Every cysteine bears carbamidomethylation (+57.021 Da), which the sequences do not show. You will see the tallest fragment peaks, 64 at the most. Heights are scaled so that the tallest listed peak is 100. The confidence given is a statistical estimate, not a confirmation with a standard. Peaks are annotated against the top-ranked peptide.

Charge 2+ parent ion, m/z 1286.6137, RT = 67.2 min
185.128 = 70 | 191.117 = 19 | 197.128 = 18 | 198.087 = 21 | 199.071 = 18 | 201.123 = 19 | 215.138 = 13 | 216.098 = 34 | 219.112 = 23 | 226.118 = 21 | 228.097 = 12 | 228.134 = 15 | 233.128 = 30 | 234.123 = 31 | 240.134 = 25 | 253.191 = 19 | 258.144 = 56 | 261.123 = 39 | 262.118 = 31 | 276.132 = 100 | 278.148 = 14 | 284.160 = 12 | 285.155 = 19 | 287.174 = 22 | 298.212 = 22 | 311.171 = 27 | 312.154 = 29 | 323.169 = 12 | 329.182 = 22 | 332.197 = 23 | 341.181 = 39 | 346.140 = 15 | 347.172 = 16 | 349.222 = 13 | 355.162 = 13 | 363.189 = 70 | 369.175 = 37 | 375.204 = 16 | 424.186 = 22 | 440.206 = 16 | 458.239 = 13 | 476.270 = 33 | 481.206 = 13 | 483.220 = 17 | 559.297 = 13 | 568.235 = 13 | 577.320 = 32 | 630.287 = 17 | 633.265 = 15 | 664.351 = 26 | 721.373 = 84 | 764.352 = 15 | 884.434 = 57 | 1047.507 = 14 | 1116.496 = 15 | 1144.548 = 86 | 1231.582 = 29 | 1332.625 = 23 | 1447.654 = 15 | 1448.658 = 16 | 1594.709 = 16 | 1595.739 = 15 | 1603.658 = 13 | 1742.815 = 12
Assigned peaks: {"b2": 185.128, "y2-H2O": 258.144, "int. GIN": 285.155, "b3": 332.197, "int. AFQ": 347.172, "y3": 363.189, "int. INF": 375.204, "int. PYY": 424.186, "y4": 476.270, "int. PYYG": 481.206, "int. PYYGS": 568.235, "y5": 577.320, "y6": 664.351, "y7": 721.373, "y8": 884.434, "y9": 1047.507, "y10": 1144.548, "y11": 1231.582, "y12": 1332.625, "y13": 1447.654, "y13 M+1": 1448.658, "y14": 1594.709}
Likeliest peptide: LAFQSGINFFDTSPYYGSTLSEK - 99%
Formula: C119H170N26O38; Theoretical neutral mass: 2571.2169 Da; Mass error: -1.6 ppm; Intensity explained: 45%; Backbone bonds with an ion: 14 of 22; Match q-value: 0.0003; Observed mass: 2571.213 Da; Residues whose order the peaks leave open: L1-A2, Q4-F9, S21-K23

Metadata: Protein cleavage by trypsin. The experiment used HCD for fragmentation.